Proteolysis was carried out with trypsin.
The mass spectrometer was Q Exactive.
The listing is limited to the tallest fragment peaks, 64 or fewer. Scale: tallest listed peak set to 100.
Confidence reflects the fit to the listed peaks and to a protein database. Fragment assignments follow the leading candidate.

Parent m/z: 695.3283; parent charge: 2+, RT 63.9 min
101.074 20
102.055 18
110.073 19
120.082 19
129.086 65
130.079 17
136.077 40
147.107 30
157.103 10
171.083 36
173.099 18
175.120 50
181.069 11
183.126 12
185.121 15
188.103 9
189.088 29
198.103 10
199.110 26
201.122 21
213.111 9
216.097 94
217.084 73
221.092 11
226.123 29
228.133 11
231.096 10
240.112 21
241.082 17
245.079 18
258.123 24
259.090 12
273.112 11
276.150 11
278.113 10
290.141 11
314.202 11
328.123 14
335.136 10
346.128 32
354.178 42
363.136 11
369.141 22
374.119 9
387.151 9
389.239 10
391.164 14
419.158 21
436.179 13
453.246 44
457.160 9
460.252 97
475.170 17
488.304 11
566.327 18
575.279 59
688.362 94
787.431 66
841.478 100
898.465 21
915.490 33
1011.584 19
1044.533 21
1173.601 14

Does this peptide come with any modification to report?
Negative.

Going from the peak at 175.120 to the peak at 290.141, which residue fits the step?
They sit 115.021 apart, and that matches aspartate (D) (residue mass 115.027).

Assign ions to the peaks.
[(175.120, "y1 +R"), (290.141, "y2 +D"), (460.252, "y4 +GL"), (575.279, "y5 +D"), (688.362, "y6 +I"), (787.431, "y7 +V"), (915.490, "y8 +Q"), (1044.533, "y9 +E"), (217.084, "b2 +TD"), (346.128, "b3 +E"), (475.170, "b4 +E"), (898.465, "y8-NH3"), (457.160, "b4-H2O"), (189.088, "a2"), (369.141, "internal EEQ-H2O"), (374.119, "internal DEE"), (387.151, "internal EEQ"), (102.055, "immonium E")]

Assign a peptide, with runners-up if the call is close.
* TDEEQVIDGLDR - 99%

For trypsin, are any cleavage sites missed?
No missed cleavages.

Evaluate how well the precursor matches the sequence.
The m/z calculates to 695.3283, so the error is +0.1 ppm.

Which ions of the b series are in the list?
b2, b3 and b4.

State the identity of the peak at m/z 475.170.
The ion b4 gives the peak at m/z 475.170; it corresponds to the first 4 residues (TDEE), charge 1+.